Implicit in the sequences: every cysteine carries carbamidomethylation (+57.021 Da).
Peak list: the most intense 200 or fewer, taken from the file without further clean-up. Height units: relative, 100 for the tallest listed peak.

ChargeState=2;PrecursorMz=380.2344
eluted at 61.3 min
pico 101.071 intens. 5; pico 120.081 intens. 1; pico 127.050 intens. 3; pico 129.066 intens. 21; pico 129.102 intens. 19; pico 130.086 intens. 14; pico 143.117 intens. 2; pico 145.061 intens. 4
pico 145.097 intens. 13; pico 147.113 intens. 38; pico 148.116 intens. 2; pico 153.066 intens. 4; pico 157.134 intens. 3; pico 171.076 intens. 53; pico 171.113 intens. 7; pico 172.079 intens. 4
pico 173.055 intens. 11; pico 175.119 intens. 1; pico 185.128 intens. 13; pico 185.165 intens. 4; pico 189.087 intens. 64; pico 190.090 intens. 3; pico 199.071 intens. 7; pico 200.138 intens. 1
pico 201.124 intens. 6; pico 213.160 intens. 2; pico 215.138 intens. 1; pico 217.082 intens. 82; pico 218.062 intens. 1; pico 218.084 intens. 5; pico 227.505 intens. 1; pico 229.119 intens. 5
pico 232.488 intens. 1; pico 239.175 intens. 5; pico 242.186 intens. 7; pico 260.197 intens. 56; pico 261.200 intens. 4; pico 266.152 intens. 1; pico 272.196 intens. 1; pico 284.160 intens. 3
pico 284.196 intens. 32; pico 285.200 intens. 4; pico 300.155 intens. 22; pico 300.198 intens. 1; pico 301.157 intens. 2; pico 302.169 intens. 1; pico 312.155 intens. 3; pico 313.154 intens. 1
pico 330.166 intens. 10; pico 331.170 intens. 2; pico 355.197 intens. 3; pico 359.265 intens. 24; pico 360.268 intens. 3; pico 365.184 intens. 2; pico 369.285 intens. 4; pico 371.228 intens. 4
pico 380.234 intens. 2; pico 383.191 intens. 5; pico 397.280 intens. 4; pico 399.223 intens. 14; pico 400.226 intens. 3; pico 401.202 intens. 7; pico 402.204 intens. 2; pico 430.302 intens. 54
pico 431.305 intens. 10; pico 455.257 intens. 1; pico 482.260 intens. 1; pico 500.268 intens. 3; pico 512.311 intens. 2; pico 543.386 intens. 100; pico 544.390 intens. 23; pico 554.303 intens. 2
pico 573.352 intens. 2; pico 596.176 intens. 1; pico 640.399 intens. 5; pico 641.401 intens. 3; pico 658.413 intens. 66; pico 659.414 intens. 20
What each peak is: y1+ 147.113; y2+ 260.197; y3+ 359.265; y4+ 430.302; y5+ 543.386; y5++ 272.196; y6+ 658.413; b2+ 217.082; b3+ 330.166; b4+ 401.202; b5+ 500.268; y1-H2O+ 129.102; y1-NH3+ 130.086; y2-H2O+ 242.186; y6-H2O+ 640.399; b2-H2O+ 199.071; b3-H2O+ 312.155; b4-H2O+ 383.191; b5-H2O+ 482.260; a2+ 189.087; a3+ 302.169; p-H2O++ 371.228; p++ 380.234; internal-AV-CO 143.117; internal-LA-CO 157.134; internal-AV 171.113; internal-LA 185.128; internal-VL-CO 185.165; internal-DL-CO 201.124; internal-VL 213.160; internal-DL 229.119; internal-LAV 284.196; internal-DLA 300.155; internal-LAVL 397.280; internal-DLAV 399.223; y1+ iso1 148.116; a2+ iso1 190.090; b2+ iso1 218.084; y2+ iso1 261.200; internal-LAV iso1 285.200; internal-DLA iso1 301.157; b3+ iso1 331.170; y3+ iso1 360.268; internal-DLAV iso1 400.226; b4+ iso1 402.204; y4+ iso1 431.305; y5+ iso1 544.390; y6-H2O+ iso1 641.401; y6+ iso1 659.414
Peptide call: TDLAVLK
Confidence in the match: 0.98
Next best: none close
Formula: C34H62N8O11
Calculated mass: 758.4538 Da
Error: +0.6 ppm
Cleavages seen: 6 of 6
Residues the ladder does not order: none

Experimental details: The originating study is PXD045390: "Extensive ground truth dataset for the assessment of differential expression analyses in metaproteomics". A ground-truth metaproteomics dataset built to benchmark statistical methods for differential protein abundance. Six microbes were grown in biological quadruplicate under one or two conditions (temperature, light, medium, or closely related strains) and their peptides were mixed at defined ratios into three background matrices (mouse feces, sterile corn root, gnotobiotic mouse feces), giving 13 mixes of different complexity in quadruplicate; pure cultures were also measured. The proteins underwent trypsin digestion. Setup: Orbitrap Exploris 480, HCD.